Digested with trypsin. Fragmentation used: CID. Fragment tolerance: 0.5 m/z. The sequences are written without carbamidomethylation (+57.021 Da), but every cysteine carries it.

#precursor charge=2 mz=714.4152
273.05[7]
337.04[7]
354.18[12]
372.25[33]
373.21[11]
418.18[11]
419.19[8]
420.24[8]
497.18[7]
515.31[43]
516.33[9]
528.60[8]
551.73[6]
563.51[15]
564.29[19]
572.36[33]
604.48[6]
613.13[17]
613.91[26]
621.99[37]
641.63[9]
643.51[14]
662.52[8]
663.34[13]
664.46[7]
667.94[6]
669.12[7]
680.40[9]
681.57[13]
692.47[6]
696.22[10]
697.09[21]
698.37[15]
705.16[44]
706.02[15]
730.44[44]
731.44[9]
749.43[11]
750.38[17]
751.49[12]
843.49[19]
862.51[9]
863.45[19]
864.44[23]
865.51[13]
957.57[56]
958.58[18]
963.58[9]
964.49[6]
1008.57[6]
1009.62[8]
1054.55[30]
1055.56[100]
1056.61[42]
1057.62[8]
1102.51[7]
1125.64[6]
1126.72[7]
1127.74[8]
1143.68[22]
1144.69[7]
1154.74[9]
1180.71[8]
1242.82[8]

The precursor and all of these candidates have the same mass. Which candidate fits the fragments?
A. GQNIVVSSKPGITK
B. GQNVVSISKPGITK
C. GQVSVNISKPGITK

C (GQVSVNISKPGITK).

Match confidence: 0.99
Peak labels:
354.18 → b4-H2O
372.25 → b4
373.21 → b4 M+1
418.18 → y4
515.31 → y5
516.33 → y5 M+1
563.51 → y11-H2O++
572.36 → y11++
621.99 → y12++
643.51 → y6
680.40 → b7-H2O
698.37 → b7
705.16 → prec-H2O++
730.44 → y7
731.44 → y7 M+1
843.49 → y8
957.57 → y9
958.58 → y9 M+1
1056.61 → y10
1057.62 → y10 M+1
1125.64 → y11-H2O
1126.72 → y11-NH3
1143.68 → y11
1144.69 → y11 M+1
1180.71 → b12
1242.82 → y12